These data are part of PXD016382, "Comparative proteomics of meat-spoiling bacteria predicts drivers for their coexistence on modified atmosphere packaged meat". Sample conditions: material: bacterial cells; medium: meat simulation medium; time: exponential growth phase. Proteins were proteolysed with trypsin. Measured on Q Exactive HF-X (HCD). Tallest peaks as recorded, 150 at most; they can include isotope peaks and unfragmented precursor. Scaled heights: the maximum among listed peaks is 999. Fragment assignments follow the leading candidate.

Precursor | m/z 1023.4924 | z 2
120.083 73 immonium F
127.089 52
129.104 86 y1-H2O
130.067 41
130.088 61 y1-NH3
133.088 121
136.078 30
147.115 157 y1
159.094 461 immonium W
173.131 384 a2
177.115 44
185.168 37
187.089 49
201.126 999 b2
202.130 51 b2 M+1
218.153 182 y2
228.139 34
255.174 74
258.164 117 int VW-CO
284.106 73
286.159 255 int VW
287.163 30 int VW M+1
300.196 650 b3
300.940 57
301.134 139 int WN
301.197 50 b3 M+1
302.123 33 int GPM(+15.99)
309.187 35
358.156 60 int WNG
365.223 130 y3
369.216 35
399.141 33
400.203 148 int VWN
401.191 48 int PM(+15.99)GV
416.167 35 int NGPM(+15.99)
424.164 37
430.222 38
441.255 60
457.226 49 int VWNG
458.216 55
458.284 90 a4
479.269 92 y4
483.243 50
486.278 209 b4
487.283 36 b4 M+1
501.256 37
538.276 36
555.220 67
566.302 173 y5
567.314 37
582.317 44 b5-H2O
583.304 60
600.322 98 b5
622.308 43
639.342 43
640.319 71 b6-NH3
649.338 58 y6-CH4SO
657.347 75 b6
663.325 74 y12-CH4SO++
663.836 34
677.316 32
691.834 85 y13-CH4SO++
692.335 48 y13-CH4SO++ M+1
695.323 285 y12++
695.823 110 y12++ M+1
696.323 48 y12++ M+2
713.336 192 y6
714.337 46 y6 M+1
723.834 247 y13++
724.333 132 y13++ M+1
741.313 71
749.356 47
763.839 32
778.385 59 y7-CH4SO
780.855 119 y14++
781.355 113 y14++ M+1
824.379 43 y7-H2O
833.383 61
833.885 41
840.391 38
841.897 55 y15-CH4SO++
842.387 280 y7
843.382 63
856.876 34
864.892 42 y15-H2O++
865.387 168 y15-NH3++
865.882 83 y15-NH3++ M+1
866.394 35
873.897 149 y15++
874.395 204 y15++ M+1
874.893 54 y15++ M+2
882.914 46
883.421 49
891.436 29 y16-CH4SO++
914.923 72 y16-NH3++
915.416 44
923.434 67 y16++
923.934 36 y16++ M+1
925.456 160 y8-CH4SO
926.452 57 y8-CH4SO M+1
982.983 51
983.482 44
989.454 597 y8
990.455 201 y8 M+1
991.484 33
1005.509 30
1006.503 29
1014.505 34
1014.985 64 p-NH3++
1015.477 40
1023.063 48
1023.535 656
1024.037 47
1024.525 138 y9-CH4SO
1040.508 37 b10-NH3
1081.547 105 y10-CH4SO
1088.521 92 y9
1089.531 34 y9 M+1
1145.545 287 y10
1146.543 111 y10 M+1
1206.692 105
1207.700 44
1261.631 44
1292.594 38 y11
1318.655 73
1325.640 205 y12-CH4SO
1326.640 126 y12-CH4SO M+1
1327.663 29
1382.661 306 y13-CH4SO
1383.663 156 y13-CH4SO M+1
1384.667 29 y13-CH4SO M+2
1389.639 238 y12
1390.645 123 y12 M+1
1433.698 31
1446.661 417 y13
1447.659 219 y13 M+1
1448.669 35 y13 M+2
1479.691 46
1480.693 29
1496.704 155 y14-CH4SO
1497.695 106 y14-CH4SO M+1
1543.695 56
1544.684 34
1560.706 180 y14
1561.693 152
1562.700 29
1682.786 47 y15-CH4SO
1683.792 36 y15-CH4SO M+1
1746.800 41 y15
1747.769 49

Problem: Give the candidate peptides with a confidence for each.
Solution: TVVWNGPM(+15.99)GVFEM(+15.99)SNFAK
Posterior probability: 0.99

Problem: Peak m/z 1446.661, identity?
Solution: Identity of m/z 1446.661: y13 - the last 13 residues (GPMGVFEMSNFAK), charge 1+.

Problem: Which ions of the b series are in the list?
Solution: b2, b3, b4, b5 and b6.

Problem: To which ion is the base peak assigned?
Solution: m/z 201.126 is due to b2, that is, the first 2 residues (TV), charge 1+.

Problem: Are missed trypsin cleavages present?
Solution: Zero missed sites.